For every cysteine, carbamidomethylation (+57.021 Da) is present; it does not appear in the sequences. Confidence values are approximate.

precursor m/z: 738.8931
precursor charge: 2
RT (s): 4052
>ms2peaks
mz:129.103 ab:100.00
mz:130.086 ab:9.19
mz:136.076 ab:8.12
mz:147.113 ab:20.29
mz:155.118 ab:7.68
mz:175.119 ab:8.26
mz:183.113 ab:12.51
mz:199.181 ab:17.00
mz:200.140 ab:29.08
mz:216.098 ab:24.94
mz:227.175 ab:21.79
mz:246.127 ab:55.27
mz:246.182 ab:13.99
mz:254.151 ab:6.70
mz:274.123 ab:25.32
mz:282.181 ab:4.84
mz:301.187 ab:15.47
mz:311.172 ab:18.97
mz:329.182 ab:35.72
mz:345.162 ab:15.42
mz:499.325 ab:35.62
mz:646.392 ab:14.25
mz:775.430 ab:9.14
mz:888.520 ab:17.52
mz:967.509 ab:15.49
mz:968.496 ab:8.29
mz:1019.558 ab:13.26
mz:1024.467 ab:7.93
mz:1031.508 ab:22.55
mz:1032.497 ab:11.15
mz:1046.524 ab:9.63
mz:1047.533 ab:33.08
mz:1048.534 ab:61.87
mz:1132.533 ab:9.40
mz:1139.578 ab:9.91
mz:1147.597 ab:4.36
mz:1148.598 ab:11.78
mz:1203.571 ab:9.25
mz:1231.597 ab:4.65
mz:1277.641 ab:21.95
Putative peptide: AKEEMLEFPGVVK
Probability: 0.99
Alternatives: none
Modifications: none
Monoisotopic mass: 1475.7694 Da
Precursor error: +1.5 ppm
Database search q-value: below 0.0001
Taxon: Paracoccus denitrificans
Stretches of unproven order: A1-K2, P9-G10
Fragment matches:
129.103: y1-18
329.182: b3
499.325: y5
200.140: b2
1277.641: y11
147.113: y1
311.172: b3-18
888.520: y8
301.187: a3
646.392: y6
246.182: y2
1019.558: y9
183.113: b2-17
1148.598: y10
1132.533: b10
130.086: y1-17
775.430: y7
254.151: PGV internal
1231.597: b11

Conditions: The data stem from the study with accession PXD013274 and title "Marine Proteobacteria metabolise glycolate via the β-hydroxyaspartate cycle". The sample material stems from Paracoccus denitrificans PD1222. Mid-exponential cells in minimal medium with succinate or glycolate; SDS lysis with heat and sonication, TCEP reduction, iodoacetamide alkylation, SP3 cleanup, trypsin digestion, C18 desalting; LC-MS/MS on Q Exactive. Conditions of this sample: strain: PD1222; material: cells; time: mid-exponential phase; extract: SDS lysate, tryptic peptides (SP3). Cleavage enzyme: trypsin. The experiment used Q Exactive as its mass spectrometer.